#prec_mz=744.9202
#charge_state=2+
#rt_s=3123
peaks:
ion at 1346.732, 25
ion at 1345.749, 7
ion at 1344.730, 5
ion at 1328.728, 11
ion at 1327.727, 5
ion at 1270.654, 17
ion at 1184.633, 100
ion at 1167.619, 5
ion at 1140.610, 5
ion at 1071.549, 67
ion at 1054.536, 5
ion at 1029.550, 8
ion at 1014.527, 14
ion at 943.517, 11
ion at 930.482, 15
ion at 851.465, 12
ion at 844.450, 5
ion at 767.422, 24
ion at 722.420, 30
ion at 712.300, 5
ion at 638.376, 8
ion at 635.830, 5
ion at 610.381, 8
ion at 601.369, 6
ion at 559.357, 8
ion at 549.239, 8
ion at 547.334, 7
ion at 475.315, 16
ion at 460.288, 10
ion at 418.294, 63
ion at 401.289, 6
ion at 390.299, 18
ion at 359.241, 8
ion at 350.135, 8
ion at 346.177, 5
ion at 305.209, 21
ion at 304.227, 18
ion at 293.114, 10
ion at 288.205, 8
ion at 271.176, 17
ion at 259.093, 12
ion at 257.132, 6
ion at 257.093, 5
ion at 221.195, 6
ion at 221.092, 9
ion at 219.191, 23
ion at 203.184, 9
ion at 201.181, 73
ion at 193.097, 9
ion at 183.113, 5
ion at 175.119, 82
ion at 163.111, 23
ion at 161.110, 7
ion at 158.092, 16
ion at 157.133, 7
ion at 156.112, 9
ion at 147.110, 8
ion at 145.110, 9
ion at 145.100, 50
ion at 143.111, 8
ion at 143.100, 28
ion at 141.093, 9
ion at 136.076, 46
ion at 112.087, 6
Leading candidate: (+304.21)-LGYEYVTAIR (0.99)
Elemental formula: C62[13C]7H109N16[15N]O19
Mass error: -2.2 ppm
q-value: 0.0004
From protein: Serotransferrin (TF, P02787)
Neutral mass: 1487.826 Da
Cleavage: one end was not made by the enzyme
Order taken from the database: none
Annotation: 112.09 imm R-NH3, 136.08 imm Y, 158.09 y1-NH3, 175.12 y1, 193.10 int. GY-CO, 221.09 int. GY, 271.18 y2-NH3, 288.21 y2, 293.11 int. YE, 350.14 int. GYE, 359.24 y3, 390.30 a1, 418.29 b1, 460.29 y4, 475.32 b2, 559.36 y5, 610.38 a3, 638.38 b3, 722.42 y6, 767.42 b4, 851.47 y7, 930.48 b5, 1014.53 y8, 1029.55 b6, 1054.54 y9-NH3, 1071.55 y9

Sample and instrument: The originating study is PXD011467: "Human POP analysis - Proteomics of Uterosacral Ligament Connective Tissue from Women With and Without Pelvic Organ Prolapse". Organism: Homo sapiens. The sample: material: uterosacral ligament connective tissue. The peptides come from proteins digested with trypsin. Instrument | Q Exactive.